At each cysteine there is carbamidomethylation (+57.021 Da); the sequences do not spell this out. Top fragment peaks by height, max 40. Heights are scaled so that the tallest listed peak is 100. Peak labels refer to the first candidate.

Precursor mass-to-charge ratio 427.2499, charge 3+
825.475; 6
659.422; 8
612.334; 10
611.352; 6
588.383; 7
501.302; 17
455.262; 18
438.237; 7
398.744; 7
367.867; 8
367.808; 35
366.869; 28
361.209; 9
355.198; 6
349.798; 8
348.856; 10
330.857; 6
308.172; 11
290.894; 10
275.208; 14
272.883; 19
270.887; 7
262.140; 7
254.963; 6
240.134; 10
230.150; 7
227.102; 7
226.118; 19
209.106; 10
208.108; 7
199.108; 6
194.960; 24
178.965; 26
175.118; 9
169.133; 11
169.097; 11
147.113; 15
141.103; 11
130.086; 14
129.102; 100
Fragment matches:
147.113  y1
275.208  y2
501.302  y4
825.475  y7
230.150  b2
455.262  b4
129.102  y1-H2O
130.086  y1-NH3
611.352  y5-H2O
612.334  y5-NH3
438.237  b4-NH3
355.198  int PEK
Leading candidate: KTPQPVQPEKK (prob. 0.99)
Mods: none | Theoretical neutral mass: 1278.7296 Da | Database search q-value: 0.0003 | Protein: Uncharacterized protein (TDE_0585, Q73Q59) | Protein positions: 499-509 | Species: Treponema denticola | Order taken from the database: K1-T2, P3-Q4, P5-Q7, P8-E9

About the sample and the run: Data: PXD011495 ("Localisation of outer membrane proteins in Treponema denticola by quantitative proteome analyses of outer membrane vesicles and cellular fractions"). The biological material was derived from Treponema denticola ATCC 35405. Experimental condition: strain: ATCC 35405. Proteolytic enzyme: trypsin. Precursors were fragmented using HCD; instrument: Q Exactive.